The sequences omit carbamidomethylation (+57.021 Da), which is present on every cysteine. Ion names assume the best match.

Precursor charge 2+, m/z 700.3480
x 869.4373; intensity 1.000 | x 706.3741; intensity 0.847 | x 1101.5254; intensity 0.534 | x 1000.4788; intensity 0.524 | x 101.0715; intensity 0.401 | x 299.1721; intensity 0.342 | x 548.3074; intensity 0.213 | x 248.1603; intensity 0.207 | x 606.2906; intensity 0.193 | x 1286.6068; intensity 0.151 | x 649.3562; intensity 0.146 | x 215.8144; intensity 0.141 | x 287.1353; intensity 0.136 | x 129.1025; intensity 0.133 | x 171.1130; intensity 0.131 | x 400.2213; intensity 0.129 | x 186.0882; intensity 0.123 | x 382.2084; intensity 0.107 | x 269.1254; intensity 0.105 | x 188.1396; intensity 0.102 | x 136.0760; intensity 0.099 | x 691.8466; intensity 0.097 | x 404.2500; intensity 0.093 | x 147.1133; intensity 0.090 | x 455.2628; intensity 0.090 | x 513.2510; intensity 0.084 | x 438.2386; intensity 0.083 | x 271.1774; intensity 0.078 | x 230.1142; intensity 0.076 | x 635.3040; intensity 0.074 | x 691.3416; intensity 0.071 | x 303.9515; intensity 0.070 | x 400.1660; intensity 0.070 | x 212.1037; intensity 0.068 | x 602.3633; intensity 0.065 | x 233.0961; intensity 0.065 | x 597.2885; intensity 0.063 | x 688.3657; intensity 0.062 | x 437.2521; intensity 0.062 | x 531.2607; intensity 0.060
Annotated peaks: 101.0715: imm(Q), 129.1025: y1-18, 136.0760: imm(Y), 147.1133: y1, 171.1130: b2, 186.0882: int. GQ, 212.1037: int. QT-18, 230.1142: int. QT, 233.0961: int. TM, 248.1603: y2, 269.1254: int. GQT-18, 271.1774: a3, 287.1353: int. GQT, 299.1721: b3, 382.2084: b4-18, 400.2213: b4, 404.2500: y4, 513.2510: b5-18, 531.2607: b5, 548.3074: y6, 606.2906: y12-18(2+), 649.3562: y7, 688.3657: y8-18, 691.3416: prec-18(2+), 691.8466: prec-18(2+)+i, 706.3741: y8, 869.4373: y9, 1000.4788: y10, 1101.5254: y11, 1286.6068: y13
Top candidate: IGQTMYGTGSGVTK
Conf.: almost certain
Molecular formula: C59H98N16O21S; Theoretical neutral mass: 1398.6813 Da; Mass error: +0.1 ppm; Intensity explained: 89%; Backbone bonds with an ion: 11 of 13; Protein: Interferon-induced, double-stranded RNA-activated protein kinase (Eif2ak2, Q03963); Protein positions: 132-145; Species: Mus musculus; Observed mass: 1398.681 Da; Stretches of unproven order: G9-S10, G11-V12

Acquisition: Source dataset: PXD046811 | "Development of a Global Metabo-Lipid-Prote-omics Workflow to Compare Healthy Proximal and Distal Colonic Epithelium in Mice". Species: Mus musculus. Experimental condition: genotype: wild type; health: healthy. Proteolysis: trypsin. The fragmentation method was HCD, and the measurements were made on Q Exactive HF-X.